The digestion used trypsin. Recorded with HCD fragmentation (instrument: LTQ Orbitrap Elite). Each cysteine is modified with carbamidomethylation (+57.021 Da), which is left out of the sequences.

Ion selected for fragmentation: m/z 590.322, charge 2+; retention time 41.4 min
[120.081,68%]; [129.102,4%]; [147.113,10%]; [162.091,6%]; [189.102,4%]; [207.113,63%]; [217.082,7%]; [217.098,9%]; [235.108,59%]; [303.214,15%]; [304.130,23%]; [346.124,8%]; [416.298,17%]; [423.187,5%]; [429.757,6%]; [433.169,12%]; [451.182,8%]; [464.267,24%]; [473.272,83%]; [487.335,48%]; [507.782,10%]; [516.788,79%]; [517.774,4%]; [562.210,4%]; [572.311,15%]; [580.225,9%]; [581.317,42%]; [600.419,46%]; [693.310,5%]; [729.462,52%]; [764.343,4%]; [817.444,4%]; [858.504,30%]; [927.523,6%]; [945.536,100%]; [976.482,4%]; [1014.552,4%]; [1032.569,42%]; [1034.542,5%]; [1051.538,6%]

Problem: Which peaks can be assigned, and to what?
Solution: [(147.11, "y1 +K"), (303.21, "y2 +R"), (416.30, "y3 +L"), (487.34, "y4 +A"), (600.42, "y5 +L"), (729.46, "y6 +E"), (858.50, "y7 +E"), (429.76, "y7²⁺"), (945.54, "y8 +S"), (473.27, "y8²⁺"), (1032.57, "y9 +S"), (516.79, "y9²⁺"), (235.11, "b2 +FS"), (451.18, "b4 +SE"), (580.23, "b5 +E"), (693.31, "b6 +L"), (764.34, "b7 +A"), (129.10, "y1-H2O"), (927.52, "y8-H2O"), (464.27, "y8-H2O²⁺"), (1014.55, "y9-H2O"), (507.78, "y9-H2O²⁺"), (217.10, "b2-H2O"), (304.13, "b3-H2O"), (433.17, "b4-H2O"), (562.21, "b5-H2O"), (207.11, "a2"), (423.19, "a4"), (581.32, "p-H2O²⁺"), (217.08, "SE internal"), (346.12, "SEE internal"), (120.08, "imm. F")]

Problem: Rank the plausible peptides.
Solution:
1. FSSEELALRK (prob. 0.99)

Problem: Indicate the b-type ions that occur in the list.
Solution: b2, b4, b5, b6 and b7.

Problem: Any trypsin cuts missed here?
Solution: The count is 1, after R9.

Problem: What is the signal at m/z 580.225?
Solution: The identity of the m/z 580.225 peak is b5: the first 5 residues (FSSEE), charge 1+.

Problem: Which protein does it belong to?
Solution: Pre-mRNA-splicing factor ATP-dependent RNA helicase-like protein cdc28 (cdc28, Q10752), residues 211 to 220.